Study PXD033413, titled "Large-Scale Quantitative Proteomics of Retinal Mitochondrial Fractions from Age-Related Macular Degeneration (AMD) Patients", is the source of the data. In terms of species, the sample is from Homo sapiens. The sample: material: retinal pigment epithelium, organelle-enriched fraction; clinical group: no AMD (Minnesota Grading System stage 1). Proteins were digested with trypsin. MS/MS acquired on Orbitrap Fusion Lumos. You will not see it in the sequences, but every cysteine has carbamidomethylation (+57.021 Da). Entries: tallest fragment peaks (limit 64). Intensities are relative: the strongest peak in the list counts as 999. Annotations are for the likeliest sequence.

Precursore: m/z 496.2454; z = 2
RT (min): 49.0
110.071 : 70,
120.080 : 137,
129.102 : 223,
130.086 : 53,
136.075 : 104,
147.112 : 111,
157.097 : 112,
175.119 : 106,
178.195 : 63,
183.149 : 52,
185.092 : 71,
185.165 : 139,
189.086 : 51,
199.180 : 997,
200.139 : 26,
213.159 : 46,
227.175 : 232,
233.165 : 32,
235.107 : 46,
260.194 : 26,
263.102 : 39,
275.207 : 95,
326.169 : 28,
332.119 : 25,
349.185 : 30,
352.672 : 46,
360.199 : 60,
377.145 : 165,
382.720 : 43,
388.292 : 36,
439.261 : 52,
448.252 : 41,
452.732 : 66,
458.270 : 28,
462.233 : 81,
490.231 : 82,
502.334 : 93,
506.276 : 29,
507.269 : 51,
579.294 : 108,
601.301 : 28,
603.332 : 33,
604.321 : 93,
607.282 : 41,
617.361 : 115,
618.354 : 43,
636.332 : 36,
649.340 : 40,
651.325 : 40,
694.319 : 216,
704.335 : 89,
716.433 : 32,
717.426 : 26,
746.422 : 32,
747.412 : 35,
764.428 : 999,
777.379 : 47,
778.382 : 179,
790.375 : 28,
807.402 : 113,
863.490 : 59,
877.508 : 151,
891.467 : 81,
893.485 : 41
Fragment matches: 175.119 = y1 +R, 349.185 = y3 +SS, 448.252 = y4 +V, 579.294 = y5 +M, 694.319 = y6 +D, 807.402 = y7 +L, 452.732 = y8²⁺ +P, 185.092 = b2 +SP, 790.375 = y7-NH3, 157.097 = a2
Peptide: SPLDMVSSR - 90%
Mods: none; Calculated mass: 990.4804 Da; Precursor mass error: -4.2 ppm; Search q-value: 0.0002; Source protein: KICSTOR complex protein SZT2 (SZT2, Q5T011); Location: 2136-2144